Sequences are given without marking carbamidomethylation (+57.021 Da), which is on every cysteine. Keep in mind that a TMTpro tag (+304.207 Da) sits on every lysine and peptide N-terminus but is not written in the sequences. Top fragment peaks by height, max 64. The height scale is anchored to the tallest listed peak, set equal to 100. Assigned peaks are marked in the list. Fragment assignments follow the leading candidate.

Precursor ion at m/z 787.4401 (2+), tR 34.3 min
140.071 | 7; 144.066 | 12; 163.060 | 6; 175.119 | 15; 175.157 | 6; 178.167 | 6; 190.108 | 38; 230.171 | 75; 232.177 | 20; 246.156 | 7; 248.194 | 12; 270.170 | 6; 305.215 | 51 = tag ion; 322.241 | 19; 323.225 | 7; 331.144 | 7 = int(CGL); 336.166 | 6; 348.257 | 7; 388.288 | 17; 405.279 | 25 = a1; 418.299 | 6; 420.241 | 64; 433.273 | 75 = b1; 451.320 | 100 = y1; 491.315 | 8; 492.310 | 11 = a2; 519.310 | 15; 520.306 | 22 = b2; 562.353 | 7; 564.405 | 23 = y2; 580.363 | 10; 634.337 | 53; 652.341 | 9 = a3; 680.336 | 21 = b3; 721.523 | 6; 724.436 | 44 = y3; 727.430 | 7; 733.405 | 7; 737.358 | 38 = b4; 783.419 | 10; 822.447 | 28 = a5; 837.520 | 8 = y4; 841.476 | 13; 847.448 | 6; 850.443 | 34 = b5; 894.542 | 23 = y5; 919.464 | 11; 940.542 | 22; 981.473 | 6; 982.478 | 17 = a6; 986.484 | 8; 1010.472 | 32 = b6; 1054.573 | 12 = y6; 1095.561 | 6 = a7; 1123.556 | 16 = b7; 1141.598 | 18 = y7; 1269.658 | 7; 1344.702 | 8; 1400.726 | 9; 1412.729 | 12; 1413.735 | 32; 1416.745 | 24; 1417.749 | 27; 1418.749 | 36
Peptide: QSCGLCLK
Est. probability: 99%
Monoisotopic mass: 1572.8613 Da; Explained intensity: 48%; Bond coverage: 7 of 7; Organism: Rattus norvegicus

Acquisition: Sample organism: Rattus norvegicus. Cleavage enzyme: trypsin. The spectra come from Orbitrap Fusion, and fragmentation was by HCD.